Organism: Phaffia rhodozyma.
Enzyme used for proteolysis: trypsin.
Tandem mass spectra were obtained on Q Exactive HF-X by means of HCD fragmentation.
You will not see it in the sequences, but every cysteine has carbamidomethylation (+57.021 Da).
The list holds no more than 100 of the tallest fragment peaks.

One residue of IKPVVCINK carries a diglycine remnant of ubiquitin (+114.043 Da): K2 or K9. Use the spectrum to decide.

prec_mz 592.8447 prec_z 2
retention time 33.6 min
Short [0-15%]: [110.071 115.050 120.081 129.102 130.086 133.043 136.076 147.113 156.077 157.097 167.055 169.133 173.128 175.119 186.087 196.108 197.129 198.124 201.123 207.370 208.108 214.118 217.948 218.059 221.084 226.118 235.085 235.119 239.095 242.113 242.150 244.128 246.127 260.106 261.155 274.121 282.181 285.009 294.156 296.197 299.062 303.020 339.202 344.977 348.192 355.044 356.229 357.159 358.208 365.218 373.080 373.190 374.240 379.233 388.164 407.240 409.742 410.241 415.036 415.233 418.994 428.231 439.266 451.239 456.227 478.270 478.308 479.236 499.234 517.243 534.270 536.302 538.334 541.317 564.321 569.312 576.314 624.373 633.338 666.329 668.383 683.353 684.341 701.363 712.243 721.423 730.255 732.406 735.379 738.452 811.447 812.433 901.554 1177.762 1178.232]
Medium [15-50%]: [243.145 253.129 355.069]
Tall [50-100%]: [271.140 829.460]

Result: site K2, IK[GG]PVVCINK. A fit to y4 at 534.270, y5 at 633.338 and y7 at 829.460 is obtained with K2 and not with K9.

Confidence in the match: 99%
Ions assigned: 129.102 = y1-18, 130.086 = y1-17, 133.043 = immonium C(cam), 147.113 = y1, 243.145 = y2-18, 244.128 = y2-17, 261.155 = y2, 296.197 = int. PVV, 339.202 = b2-17, 356.229 = b2, 373.190 = int. VCI, 374.240 = y3, 388.164 = int. CIN, 415.233 = y7(2+), 439.266 = int. K[GG]PV, 456.227 = int. PVVC, 517.243 = y4-17, 534.270 = y4, 536.302 = y8(2+), 538.334 = int. K[GG]PVV, 569.312 = int. PVVCI, 633.338 = y5, 683.353 = int. PVVCIN, 732.406 = y6, 811.447 = b6, 812.433 = y7-17, 829.460 = y7